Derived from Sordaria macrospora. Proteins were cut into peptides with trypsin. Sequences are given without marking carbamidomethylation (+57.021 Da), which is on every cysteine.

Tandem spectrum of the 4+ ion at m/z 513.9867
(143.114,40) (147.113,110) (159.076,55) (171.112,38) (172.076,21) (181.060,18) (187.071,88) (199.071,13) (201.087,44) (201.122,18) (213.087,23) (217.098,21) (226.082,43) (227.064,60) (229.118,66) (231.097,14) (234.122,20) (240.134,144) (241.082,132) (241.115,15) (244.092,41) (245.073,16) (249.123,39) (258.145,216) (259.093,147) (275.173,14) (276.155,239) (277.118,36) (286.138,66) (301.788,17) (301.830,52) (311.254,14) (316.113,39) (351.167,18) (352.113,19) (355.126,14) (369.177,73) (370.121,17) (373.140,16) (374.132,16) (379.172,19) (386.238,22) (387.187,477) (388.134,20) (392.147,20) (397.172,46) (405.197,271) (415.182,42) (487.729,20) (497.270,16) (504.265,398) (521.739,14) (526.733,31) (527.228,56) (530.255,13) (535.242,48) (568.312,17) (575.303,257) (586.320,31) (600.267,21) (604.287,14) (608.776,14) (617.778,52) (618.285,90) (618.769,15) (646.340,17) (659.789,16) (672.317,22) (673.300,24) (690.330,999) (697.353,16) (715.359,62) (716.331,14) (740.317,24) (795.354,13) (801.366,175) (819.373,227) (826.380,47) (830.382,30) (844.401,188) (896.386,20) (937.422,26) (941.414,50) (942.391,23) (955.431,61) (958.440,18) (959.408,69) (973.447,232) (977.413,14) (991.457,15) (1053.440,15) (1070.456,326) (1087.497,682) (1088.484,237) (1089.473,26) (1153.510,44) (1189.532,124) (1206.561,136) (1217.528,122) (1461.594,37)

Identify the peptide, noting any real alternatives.
KEKAEEEENFEDAVEEK
Probability correct: 0.99
Other candidates: none close

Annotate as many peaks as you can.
[(147.113, "y1 +K"), (276.155, "y2 +E"), (405.197, "y3 +E"), (504.265, "y4 +V"), (575.303, "y5 +A"), (690.330, "y6 +D"), (819.373, "y7 +E"), (258.145, "b2 +KE"), (386.238, "b3 +K"), (586.320, "b5 +AE"), (715.359, "b6 +E"), (844.401, "b7 +E"), (973.447, "b8 +E"), (1087.497, "b9 +N"), (617.778, "b10++ +F"), (387.187, "y3-H2O"), (672.317, "y6-H2O"), (673.300, "y6-NH3"), (801.366, "y7-H2O"), (240.134, "b2-H2O"), (241.115, "b2-NH3"), (568.312, "b5-H2O"), (697.353, "b6-H2O"), (955.431, "b8-H2O"), (1070.456, "b9-NH3"), (535.242, "b9-H2O++"), (1217.528, "b10-NH3"), (608.776, "b10-H2O++"), (1461.594, "b12-NH3"), (159.076, "internal DA-CO"), (171.112, "internal AV"), (187.071, "internal DA"), (201.087, "internal AE"), (201.122, "internal VE-CO"), (226.082, "internal EN-H2O"), (229.118, "internal VE"), (231.097, "internal EE-CO"), (241.082, "internal EE-H2O"), (244.092, "internal EN"), (249.123, "internal FE-CO"), (259.093, "internal EE"), (277.118, "internal FE"), (286.138, "internal DAV"), (316.113, "internal EDA"), (370.121, "internal EEE-H2O"), (374.132, "internal FED-H2O"), (388.134, "internal EEE"), (392.147, "internal FED"), (415.182, "internal EDAV")]

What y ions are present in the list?
y1, y2, y3, y4, y5, y6 and y7.

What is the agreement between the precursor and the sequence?
The calculated m/z is 513.9866, so the error is +0.3 ppm.

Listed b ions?
b2, b3, b5, b6, b7, b8, b9 and b10.

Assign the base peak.
Ion: y6. m/z: 690.330. Corresponds to the last 6 residues (DAVEEK), charge 1+.